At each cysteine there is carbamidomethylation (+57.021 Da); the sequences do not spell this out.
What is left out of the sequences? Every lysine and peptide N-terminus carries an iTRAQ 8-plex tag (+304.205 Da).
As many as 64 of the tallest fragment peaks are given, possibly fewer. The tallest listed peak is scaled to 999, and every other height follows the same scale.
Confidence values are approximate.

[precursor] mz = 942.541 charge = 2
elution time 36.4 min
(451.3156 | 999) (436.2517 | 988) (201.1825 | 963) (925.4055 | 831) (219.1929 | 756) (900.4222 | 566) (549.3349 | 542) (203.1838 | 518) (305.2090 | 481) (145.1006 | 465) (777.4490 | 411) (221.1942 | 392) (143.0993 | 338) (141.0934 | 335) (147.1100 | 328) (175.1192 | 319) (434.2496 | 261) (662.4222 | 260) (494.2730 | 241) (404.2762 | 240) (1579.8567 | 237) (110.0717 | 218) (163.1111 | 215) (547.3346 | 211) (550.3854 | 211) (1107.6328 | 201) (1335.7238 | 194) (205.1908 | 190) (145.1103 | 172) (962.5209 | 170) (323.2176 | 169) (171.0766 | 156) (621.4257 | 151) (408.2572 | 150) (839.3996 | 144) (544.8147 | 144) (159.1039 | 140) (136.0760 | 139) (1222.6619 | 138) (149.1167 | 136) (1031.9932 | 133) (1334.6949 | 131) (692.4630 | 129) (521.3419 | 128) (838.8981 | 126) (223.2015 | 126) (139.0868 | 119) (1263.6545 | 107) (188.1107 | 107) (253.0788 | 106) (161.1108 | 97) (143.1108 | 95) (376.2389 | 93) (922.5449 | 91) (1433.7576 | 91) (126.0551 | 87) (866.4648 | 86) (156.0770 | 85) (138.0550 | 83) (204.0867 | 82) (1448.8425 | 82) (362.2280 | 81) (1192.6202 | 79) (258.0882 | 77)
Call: MIIDGQTEAAVK
Reliability: secure
Elemental formula: C68[13C]14H142N20[15N]2O25S | Theoretical neutral mass: 1883.0648 Da | Explained intensity: 33% | Bonds covered: 9 of 11 | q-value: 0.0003 | Precursor neutral mass: 1883.067 Da
Peak assignments: 408.2572 a1 | 436.2517 b1 | 451.3156 y1 | 521.3419 a2 | 549.3349 b2 | 550.3854 y2 | 621.4257 y3 | 662.4222 b3 | 692.4630 y4 | 777.4490 b4 | 922.5449 y6 | 962.5209 b6 | 1107.6328 y8 | 1192.6202 b8 | 1222.6619 y9 | 1263.6545 b9 | 1334.6949 b10 | 1335.7238 y10 | 1433.7576 b11 | 1448.8425 y11

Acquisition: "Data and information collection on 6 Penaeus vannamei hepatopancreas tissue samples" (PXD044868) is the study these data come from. The sample was prepared from Penaeus vannamei. Conditions of this sample: material: hepatopancreas; treatment: white spot syndrome virus infection; time: 12 h post infection. Digestion enzyme: trypsin. Mass spectrometer used: Q Exactive HF.